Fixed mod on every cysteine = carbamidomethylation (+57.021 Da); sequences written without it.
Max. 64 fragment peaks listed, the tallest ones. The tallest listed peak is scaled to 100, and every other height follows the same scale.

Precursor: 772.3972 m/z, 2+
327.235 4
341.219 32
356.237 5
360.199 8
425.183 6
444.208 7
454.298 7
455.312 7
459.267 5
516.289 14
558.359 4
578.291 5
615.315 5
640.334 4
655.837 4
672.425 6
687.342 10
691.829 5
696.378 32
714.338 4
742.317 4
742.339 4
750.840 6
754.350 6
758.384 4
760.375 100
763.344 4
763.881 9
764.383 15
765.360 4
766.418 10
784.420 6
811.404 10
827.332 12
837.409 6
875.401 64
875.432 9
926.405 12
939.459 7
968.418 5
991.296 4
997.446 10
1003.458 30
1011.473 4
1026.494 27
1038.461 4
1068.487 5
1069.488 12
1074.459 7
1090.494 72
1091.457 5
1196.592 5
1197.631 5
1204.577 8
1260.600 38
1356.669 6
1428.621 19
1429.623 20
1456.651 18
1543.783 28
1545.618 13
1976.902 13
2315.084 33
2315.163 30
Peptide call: VAIGISQDPM[+15.9949]GVQGR - 99%
Precursor mass error: -1.7 ppm
Backbone bonds with an ion: 10 of 14
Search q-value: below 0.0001
From protein: Alpha-galactosidase (NAGA, A0A674BSZ7)
Protein positions: 307-321
Precursor neutral mass: 1542.780 Da
Stretches of unproven order: V1-A2, P9-M10, Q13-R15
What each peak is: 360.199 (y3 +QGR), 459.267 (y4 +V), 516.289 (y5 +G), 760.375 (y7 +PM[+15.9949]), 875.401 (y8 +D), 1003.458 (y9 +Q), 1090.494 (y10 +S), 1260.600 (y12 +GI), 687.342 (y13²⁺ +I), 341.219 (b4), 454.298 (b5 +I), 784.420 (b8 +SQD), 696.378 (y7-CH4SO), 811.404 (y8-CH4SO), 939.459 (y9-CH4SO), 1026.494 (y10-CH4SO), 1356.669 (y13-NH3), 1011.473 (b10-NH3), 763.881 (precursor-NH3²⁺), 1543.783 (precursor), 444.208 (internal ISQD), 764.383 (precursor-NH3²⁺ M+1)

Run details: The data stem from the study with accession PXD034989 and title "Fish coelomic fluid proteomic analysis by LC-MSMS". Protease: trypsin. Source instrument: timsTOF Pro.